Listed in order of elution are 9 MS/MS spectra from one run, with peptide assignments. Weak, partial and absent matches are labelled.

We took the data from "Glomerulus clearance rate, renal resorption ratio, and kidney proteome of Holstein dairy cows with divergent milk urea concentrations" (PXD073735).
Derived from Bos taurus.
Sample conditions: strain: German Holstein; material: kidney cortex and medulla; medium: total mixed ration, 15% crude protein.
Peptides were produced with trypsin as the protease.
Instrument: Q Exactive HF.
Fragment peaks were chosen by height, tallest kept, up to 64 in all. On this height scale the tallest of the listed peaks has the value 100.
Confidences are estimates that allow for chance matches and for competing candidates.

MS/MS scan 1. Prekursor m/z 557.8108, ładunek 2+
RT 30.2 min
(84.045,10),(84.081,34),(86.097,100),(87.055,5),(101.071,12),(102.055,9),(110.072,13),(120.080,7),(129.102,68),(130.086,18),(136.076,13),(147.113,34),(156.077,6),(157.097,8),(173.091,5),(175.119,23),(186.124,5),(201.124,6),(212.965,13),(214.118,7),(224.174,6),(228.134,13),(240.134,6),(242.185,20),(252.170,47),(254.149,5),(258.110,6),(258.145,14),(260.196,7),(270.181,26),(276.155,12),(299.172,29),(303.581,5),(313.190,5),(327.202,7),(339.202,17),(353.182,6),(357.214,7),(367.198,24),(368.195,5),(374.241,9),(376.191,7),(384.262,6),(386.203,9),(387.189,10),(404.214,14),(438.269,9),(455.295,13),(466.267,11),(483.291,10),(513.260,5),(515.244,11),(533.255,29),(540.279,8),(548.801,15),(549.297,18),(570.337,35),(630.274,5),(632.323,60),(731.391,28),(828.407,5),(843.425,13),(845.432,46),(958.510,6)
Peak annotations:
- 147.113: y1 +K
- 276.155: y2 +E
- 404.214: y3 +Q
- 533.255: y4 +E
- 632.323: y5 +V
- 731.391: y6 +V
- 845.432: y7 +N
- 958.510: y8 +L
- 157.097: b1 +[+27.9949]-K
- 270.181: b2 +L
- 483.291: b4 +NV
- 130.086: y1-17
- 258.145: y2-18
- 386.203: y3-18
- 387.189: y3-17
- 515.244: y4-18
- 828.407: y7-17
- 252.170: b2-18
- 367.198: b3-17
- 466.267: b4-17
- 129.102: a1
- 242.185: a2
- 455.295: a4
- 548.801: precursor-18(2+)
- 549.297: precursor-17(2+)
- 186.124: int(NV-28)
- 214.118: int(NV)
- 228.134: int(LN)
- 258.110: int(EQ)
- 327.202: int(LNV)
- 84.045: imm(E-18)
- 84.081: imm(K-17)
- 86.097: imm(L/I)
- 87.055: imm(N)
- 101.071: imm(Q)
- 102.055: imm(E)
Call: [+27.9949]-KLNVVEQEK (confidence 0.85)
Modified residues: formylation on the N-terminus; Chemical formula: C48H83N13O17; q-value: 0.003; Source protein: Alpha-enolase (ENO1, Q9XSJ4); Measured neutral mass: 1113.607 Da; Order not fixed by the main ion series: none

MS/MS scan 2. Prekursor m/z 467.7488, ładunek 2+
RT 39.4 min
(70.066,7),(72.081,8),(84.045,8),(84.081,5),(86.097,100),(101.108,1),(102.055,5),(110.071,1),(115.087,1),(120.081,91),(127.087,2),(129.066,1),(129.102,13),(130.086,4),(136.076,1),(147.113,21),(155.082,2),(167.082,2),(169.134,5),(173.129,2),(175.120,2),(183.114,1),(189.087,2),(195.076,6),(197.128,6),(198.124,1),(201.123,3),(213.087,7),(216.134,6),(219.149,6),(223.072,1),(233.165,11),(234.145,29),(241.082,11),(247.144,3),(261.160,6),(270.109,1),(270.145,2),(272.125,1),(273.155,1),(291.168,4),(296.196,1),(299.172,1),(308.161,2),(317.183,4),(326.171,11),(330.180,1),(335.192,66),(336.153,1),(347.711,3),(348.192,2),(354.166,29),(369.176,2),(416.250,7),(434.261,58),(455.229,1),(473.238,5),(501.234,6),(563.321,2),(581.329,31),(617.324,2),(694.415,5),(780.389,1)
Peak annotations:
- 147.113: y1 +K
- 234.145: y2 +S
- 335.192: y3 +T
- 434.261: y4 +V
- 581.329: y5 +F
- 291.168: y5(2+)
- 694.415: y6 +L
- 347.711: y6(2+)
- 241.082: b2 +EE[-18.0106]
- 354.166: b3 +L
- 501.234: b4 +F
- 129.102: y1-18
- 130.086: y1-17
- 216.134: y2-18
- 317.183: y3-18
- 416.250: y4-18
- 563.321: y5-18
- 223.072: b2-18
- 336.153: b3-18
- 102.055: a1
- 213.087: a2
- 326.171: a3
- 473.238: a4
- 173.129: int(VT-28)
- 183.114: int(VT-18)
- 189.087: int(TS)
- 201.123: int(VT)
- 219.149: int(FV-28)
- 233.165: int(LF-28)
- 247.144: int(FV)
- 261.160: int(LF)
- 330.180: int(FVT-18)
- 348.192: int(FVT)
- 72.081: imm(V)
- 84.045: imm(E-18)
- 84.081: imm(K-17)
- 86.097: imm(L/I)
- 101.108: imm(K)
- 120.081: imm(F)
Call: EE[-18.0106]LFVTSK (confidence 0.45); E[-18.0106]ELFVTSK (confidence 0.45)
Too few site-determining ions to place the modification firmly.
Source protein: Aldo-keto reductase family 1 member A1 (AKR1A1, Q3ZCJ2); Measured neutral mass: 933.483 Da

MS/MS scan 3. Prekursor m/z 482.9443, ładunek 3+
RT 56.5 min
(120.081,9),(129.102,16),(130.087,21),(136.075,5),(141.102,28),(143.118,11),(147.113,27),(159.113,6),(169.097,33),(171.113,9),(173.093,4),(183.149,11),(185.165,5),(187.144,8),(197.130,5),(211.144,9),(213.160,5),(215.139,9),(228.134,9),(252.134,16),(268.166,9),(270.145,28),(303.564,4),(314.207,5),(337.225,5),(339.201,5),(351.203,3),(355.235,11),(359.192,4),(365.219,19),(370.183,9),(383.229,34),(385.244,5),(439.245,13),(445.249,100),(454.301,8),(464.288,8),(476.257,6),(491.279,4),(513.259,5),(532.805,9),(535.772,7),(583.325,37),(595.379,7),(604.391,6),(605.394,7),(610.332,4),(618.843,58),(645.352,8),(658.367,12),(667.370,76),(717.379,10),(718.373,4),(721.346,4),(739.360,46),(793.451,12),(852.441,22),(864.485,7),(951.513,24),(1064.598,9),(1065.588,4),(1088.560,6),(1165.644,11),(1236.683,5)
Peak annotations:
- 147.113: y1 +K
- 491.279: y5
- 739.360: y7 +PE[+21.9819]
- 370.183: y7(2+)
- 852.441: y8 +L
- 951.513: y9 +V
- 476.257: y9(2+)
- 1064.598: y10 +I
- 532.805: y10(2+)
- 1165.644: y11 +T
- 583.325: y11(2+)
- 1236.683: y12 +A
- 618.843: y12(2+)
- 667.370: y13(2+) +P
- 445.249: y13(3+)
- 211.144: b2 +IP
- 383.229: b4 +AT
- 595.379: b6 +IV
- 129.102: y1-18
- 130.087: y1-17
- 721.346: y7-18
- 610.332: y12-17(2+)
- 658.367: y13-18(2+)
- 365.219: b4-18
- 183.149: a2
- 355.235: a4
- 141.102: int(PA-28)
- 169.097: int(PA)
- 173.093: int(AT)
- 185.165: int(IV-28)
- 187.144: int(TI-28)
- 197.130: int(TI-18)
- 213.160: int(IV)
- 215.139: int(TI)
- 252.134: int(PAT-18)
- 270.145: int(PAT)
- 314.207: int(TIV)
- 385.244: int(ATIV)
Call: IPATIVLPEGTSVK and a sodium ion in place of a proton (+21.982 Da), position not fixed by the fragments (confidence 0.90)
Source protein: L-serine deaminase (SDSL, A5PKH5); Measured neutral mass: 1445.811 Da

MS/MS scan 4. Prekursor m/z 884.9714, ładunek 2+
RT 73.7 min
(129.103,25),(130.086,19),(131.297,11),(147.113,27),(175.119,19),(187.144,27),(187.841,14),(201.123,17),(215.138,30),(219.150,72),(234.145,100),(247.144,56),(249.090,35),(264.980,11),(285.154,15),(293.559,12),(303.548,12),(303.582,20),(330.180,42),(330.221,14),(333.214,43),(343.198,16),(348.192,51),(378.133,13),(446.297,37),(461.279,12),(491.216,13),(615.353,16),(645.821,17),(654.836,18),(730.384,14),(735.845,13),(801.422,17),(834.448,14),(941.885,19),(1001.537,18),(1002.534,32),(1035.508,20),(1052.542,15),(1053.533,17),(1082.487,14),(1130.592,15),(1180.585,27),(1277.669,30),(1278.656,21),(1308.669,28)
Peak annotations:
- 147.113: y1 +K
- 234.145: y2 +S
- 333.214: y3 +V
- 446.297: y4 +L
- 1052.542: y8
- 1308.669: y10 +QQ
- 654.836: y10(2+)
- 247.144: b2 +FV
- 348.192: b3 +T
- 461.279: b4 +L
- 1082.487: b8
- 129.103: y1-18
- 130.086: y1-17
- 1035.508: y8-17
- 645.821: y10-18(2+)
- 330.180: b3-18
- 219.150: a2
- 187.144: int(TL-28)
- 201.123: int(VT)
- 215.138: int(TL)
- 343.198: int(TLQ)
Call: FVTLQQW[+31.9898]M[+15.9949]LQLVSK (confidence 0.85)
Modified residues: dioxidation on W7 and oxidation on M8; Chemical formula: C81H129N19O23S; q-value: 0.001; Measured neutral mass: 1767.928 Da; Order not fixed by the main ion series: F1-V2, W7-M8, L9-Q10

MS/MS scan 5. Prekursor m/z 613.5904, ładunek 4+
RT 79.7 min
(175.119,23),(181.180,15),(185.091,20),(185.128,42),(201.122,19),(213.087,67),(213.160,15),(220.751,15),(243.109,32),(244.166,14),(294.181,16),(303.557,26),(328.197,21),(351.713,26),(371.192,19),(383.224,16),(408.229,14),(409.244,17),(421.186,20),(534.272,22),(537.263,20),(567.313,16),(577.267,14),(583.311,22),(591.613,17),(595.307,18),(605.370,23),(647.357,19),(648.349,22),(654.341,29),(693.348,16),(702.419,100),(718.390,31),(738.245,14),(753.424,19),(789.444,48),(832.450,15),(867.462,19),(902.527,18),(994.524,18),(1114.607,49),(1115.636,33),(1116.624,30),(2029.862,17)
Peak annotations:
- 409.244: y3 +YVK
- 605.370: y5 +PV
- 702.419: y6 +P
- 351.713: y6(2+)
- 789.444: y7 +S
- 902.527: y8 +I
- 1114.607: y10 +PD
- 185.128: b2 +LA
- 371.192: b4 +AD
- 654.341: b7 +PSV
- 753.424: b8 +V
- 867.462: b9 +N
- 537.263: b6-18
- 243.109: int(GQG)
- 294.181: int(PPV)
Call: LAADPSVVNLGQGLPDISPPVYVK with an M+2 precursor (confidence 0.90)
Modified residues: none; Chemical formula: C112H181N27O34; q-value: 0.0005; Measured neutral mass: 2450.332 Da (M+2 peak); Order not fixed by the main ion series: L1-A2, A3-D4, P5-V7, L10-L14, P15-D16, P20-V21, Y22-K24

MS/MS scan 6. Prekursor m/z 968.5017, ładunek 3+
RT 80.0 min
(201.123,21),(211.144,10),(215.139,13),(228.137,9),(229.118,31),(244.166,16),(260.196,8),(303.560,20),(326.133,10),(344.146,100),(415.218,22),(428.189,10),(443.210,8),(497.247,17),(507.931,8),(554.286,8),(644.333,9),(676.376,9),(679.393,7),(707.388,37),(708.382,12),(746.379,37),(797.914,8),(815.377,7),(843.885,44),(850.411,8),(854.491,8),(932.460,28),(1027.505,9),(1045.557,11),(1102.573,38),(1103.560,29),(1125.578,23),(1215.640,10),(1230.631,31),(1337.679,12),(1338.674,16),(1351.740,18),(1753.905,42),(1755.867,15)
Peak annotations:
- 260.196: y2 +LK
- 746.379: y7
- 932.460: y8 +W
- 1045.557: y9 +L
- 1102.573: y10 +G
- 1215.640: y11 +L
- 1753.905: y16
- 1027.505: y18(2+) +HY
- 1125.578: y20(2+) +PV
- 1230.631: y22(2+) +PI
- 1337.679: y24(2+) +DV
- 229.118: b2 +VE
- 344.146: b3 +D
- 443.210: b4 +V
- 326.133: b3-18
- 201.123: a2
- 415.218: a4
- 211.144: int(PI)
- 497.247: int(PVHY)
- 707.388: int(PIPVHY)
Call: VEDVPIPVHYPPESQLGLWGGEGWLK with an M+1 precursor (confidence 0.90)
Modified residues: none; Chemical formula: C137H200N32O38; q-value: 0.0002; Source protein: Large ribosomal subunit protein bL28m (MRPL28, Q2HJJ1); Measured neutral mass: 2902.483 Da (M+1 peak); Order not fixed by the main ion series: V1-E2, P5-I6, P7-V8, H9-Y10, P11-Q15, G20-W24, L25-K26

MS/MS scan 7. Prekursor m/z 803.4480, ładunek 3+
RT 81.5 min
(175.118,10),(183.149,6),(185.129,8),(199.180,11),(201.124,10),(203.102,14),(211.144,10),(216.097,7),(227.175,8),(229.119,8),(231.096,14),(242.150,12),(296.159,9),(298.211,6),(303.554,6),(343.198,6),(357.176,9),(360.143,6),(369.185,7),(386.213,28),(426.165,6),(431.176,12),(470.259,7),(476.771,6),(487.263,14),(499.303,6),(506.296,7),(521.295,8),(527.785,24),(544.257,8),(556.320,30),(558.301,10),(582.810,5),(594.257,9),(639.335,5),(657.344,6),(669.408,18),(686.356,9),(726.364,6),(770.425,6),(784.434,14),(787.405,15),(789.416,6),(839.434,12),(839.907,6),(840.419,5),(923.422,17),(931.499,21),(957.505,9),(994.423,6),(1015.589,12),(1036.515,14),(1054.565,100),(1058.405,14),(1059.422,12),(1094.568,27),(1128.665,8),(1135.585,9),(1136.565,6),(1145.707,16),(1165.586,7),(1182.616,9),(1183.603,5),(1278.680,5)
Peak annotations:
- 203.102: y2 +PS
- 487.263: y5 +GAR
- 558.301: y6 +A
- 686.356: y7 +Q
- 787.405: y8 +T
- 957.505: y10 +GL
- 1054.565: y11 +P
- 527.785: y11(2+)
- 1182.616: y12 +Q
- 231.096: b2 +TE
- 360.143: b3 +E
- 431.176: b4 +A
- 544.257: b5 +I
- 657.344: b6 +L
- 770.425: b7 +I
- 470.259: y10-18(2+)
- 1165.586: y12-17
- 582.810: y12-18(2+)
- 1278.680: y13-17
- 1015.589: y21-18(2+)
- 639.335: b6-18
- 298.211: int(AIL)
- 343.198: int(LTQ)
Call: TEEAILISLAALQPGLTQAGARPS with an M+1 precursor (confidence 0.98)
Modified residues: none; Chemical formula: C105H179N29O35; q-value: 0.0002; Source protein: 28S rRNA (uridine-N(3))-methyltransferase (SPOUT1, F1MXD0); Measured neutral mass: 2407.322 Da (M+1 peak); Order not fixed by the main ion series: T1-E2, S8-L12, G15-L16, G20-R22, P23-S24

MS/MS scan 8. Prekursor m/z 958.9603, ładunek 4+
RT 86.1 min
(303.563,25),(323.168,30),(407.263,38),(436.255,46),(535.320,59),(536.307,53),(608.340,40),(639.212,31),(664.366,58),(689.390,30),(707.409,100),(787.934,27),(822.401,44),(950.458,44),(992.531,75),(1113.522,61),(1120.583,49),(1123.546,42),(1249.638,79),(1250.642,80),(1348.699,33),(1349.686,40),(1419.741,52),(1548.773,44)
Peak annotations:
- 407.263: y3 +FLK
- 536.307: y4 +E
- 664.366: y5 +Q
- 992.531: y8 +NTL
- 1120.583: y9 +Q
- 1249.638: y10 +E
- 1348.699: y11 +V
- 1419.741: y12 +A
- 1548.773: y13 +E
- 608.340: b6
- 707.409: b7 +V
- 689.390: b7-18
- 323.168: int(PPQ)
- 436.255: int(PPQI)
- 535.320: int(PPQIV)
- 1250.642: y10 isotope
Call: ATPPQIVN[+0.9840]GDQYC[+71.0371]GDYELFVEAVEQNTLQEFLK with an M+2 precursor (confidence 0.70); ATPPQIVNGDQYC[+71.0371]GDYELFVEAVEQNTLQEFLK with an M+3 precursor (confidence 0.10); ATPPQIVNGDQ[+0.9840]YC[+71.0371]GDYELFVEAVEQNTLQEFLK with an M+2 precursor (confidence 0.05)
Either deamidation, or the instrument picked a heavier isotope.
Source protein: SH3 domain-binding glutamic acid-rich-like protein 3 (SH3BGRL3, Q3ZCL8); Measured neutral mass: 3831.812 Da (M+2 peak)

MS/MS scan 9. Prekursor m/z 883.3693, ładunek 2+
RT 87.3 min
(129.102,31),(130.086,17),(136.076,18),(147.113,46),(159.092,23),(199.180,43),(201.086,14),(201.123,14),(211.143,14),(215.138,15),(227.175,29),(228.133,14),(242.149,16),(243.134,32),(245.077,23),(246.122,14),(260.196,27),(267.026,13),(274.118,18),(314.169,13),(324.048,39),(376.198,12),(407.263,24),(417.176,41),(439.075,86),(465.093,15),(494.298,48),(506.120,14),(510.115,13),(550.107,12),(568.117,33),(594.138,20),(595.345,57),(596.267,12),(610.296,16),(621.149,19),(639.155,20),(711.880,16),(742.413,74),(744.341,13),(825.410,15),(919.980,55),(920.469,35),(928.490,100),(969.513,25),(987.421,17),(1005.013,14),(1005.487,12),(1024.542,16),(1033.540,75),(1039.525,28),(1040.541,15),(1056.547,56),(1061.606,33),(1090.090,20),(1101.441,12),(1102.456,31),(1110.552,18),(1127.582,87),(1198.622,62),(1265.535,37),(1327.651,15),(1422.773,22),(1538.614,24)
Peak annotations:
- 147.113: y1 +K
- 260.196: y2 +L
- 407.263: y3 +F
- 494.298: y4 +S
- 595.345: y5 +T
- 742.413: y6 +F
- 928.490: y7 +W
- 1056.547: y8 +Q
- 1127.582: y9 +A
- 1198.622: y10 +A
- 1327.651: y11 +E
- 267.026: b2 +DC[+47.9847]
- 324.048: b3 +G
- 439.075: b4 +D
- 568.117: b5 +E
- 639.155: b6 +A
- 129.102: y1-18
- 130.086: y1-17
- 1039.525: y8-17
- 1110.552: y9-17
- 550.107: b5-18
- 621.149: b6-18
- 201.086: int(EA)
- 245.077: int(DE)
- 159.092: imm(W)
Call: DC[+47.9847]GDEAAQWFTSFLK (confidence 0.90)
Modified residues: trioxidation on C2; Chemical formula: C77H108N18O28S; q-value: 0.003; Source protein: Mitochondrial amidoxime reducing component 2 (MTARC2, Q1LZH1); Measured neutral mass: 1764.724 Da; Order not fixed by the main ion series: D1-C2